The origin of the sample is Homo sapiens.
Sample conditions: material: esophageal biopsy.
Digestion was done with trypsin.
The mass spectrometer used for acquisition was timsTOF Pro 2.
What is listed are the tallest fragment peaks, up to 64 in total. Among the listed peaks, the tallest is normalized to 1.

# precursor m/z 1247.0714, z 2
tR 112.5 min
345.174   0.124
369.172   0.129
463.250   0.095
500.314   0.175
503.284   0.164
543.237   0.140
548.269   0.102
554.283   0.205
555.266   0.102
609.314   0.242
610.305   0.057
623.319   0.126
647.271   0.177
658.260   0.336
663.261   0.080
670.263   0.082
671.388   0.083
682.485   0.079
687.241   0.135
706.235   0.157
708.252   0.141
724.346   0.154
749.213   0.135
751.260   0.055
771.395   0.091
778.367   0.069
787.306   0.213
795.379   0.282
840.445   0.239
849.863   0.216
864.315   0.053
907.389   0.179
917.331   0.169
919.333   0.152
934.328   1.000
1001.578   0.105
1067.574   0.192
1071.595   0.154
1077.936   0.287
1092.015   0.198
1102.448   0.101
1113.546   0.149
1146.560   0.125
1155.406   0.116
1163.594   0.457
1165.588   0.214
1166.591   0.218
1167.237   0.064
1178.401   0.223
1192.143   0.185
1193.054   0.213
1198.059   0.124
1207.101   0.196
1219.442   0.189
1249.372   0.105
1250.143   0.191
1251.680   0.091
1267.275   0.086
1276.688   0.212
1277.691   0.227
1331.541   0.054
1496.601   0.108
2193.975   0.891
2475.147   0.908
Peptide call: AEVENDEM[Oxidation]PADLPSLAADFVESK - 99%
Formula: C106H165N25O42S
Monoisotopic mass: 2492.1265 Da
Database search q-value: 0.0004
From protein: Albumin (ALB, P02768)
Protein's organism: Homo sapiens
Precursor neutral mass: 2492.128 Da
Residues the ladder does not order: A1-V3, E4-N5, P9-A10, P13-A16, F19-K23
Peak labels: y3-H2O = 345.174; b5 = 543.237; y5 = 609.314; b6 = 658.260; y6 = 724.346; y15-H2O 2+ = 771.395; y7-NH3 = 778.367; b7 = 787.306; y7 = 795.379; b8-NH3 = 917.331; b8 = 934.328; b10 = 1102.448; y11-NH3 = 1146.560; y11 = 1163.594; y12 = 1276.688; y12 iso1 = 1277.691; b14-H2O = 1496.601; y20 = 2193.975